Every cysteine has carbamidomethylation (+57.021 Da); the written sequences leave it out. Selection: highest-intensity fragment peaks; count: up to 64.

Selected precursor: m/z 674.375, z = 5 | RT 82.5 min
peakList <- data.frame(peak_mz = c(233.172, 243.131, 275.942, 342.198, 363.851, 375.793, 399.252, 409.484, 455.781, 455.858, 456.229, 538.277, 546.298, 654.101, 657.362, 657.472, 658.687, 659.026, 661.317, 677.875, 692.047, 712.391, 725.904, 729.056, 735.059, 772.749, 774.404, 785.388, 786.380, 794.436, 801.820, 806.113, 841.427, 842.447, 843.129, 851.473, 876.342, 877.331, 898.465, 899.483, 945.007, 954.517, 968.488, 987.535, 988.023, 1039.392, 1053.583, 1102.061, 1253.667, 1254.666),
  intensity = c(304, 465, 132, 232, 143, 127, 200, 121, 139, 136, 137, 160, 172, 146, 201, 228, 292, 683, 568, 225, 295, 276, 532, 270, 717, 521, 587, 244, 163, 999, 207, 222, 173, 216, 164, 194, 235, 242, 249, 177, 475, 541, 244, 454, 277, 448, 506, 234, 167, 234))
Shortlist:
1. VLKENQLEVLEVSWLHGLKALGHLDLSGNR, probability 90%
Modifications: none | Monoisotopic mass: 3366.8412 Da | Intensity explained: 48% | Protein match: Leucine-rich alpha-2-glycoprotein (LRG1, P02750) | Observed mass: 3366.839 Da
Explained peaks: 243.131 = internal-LE; 342.198 = internal-LEV; 456.229 = y8 2+; 546.298 = y5; 658.687 = y18 3+; 659.026 = b17 3+; 661.317 = y6; 712.391 = b6; 725.904 = y14 2+; 774.404 = y7; 794.436 = y15 2+; 842.447 = y16-NH3 2+; 954.517 = b8; 968.488 = y9; 987.535 = y18 2+; 988.023 = b17 2+; 1053.583 = b9

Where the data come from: Organism of origin: Homo sapiens. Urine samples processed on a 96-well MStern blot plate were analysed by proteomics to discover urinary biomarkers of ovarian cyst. Conditions of this sample: material: urine; method: MStern blot, Q Exactive, 75 min gradient, DDA. Precursor fragmentation: HCD.